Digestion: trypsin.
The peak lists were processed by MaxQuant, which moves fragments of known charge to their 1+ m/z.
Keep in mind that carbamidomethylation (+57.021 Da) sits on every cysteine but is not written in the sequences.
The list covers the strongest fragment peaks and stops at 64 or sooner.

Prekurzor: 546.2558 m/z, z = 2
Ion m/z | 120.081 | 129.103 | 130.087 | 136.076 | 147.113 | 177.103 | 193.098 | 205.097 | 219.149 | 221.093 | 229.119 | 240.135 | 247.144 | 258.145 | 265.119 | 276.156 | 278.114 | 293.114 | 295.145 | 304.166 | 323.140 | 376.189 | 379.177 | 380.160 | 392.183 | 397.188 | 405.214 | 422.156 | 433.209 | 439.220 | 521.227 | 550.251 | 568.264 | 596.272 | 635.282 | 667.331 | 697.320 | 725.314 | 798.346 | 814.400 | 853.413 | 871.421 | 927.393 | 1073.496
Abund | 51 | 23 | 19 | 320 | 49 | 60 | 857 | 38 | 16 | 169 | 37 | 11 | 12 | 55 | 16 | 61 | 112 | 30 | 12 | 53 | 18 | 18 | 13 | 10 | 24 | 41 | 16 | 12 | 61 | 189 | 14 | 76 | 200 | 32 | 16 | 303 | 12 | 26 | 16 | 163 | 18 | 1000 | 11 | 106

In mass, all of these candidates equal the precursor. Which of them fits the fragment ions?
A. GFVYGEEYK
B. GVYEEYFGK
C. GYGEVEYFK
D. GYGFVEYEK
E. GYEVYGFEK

D, peptide GYGFVEYEK. Per candidate, the matched b and y ions number 5 for A, 1 for B, 6 for C, 9 for D and 4 for E.

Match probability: 99%
Fragment matches:
imm(F)	120.08
y1-H2O	129.10
y1-NH3	130.09
imm(Y)	136.08
y1	147.11
internal GF-CO	177.10
a2	193.10
internal GF	205.10
internal FV-CO	219.15
b2	221.09
internal VE	229.12
internal FV	247.14
y2-H2O	258.15
internal EY-CO	265.12
y2	276.16
b3	278.11
internal EY	293.11
internal GFV	304.17
internal FVE	376.19
internal VEY	392.18
internal EYE	422.16
internal GFVE	433.21
y3	439.22
internal VEYE	521.23
y4-H2O	550.25
y4	568.26
b6-H2O	635.28
y5	667.33
b7-H2O	798.35
y6	814.40
y7-H2O	853.41
y7	871.42
b8-H2O	927.39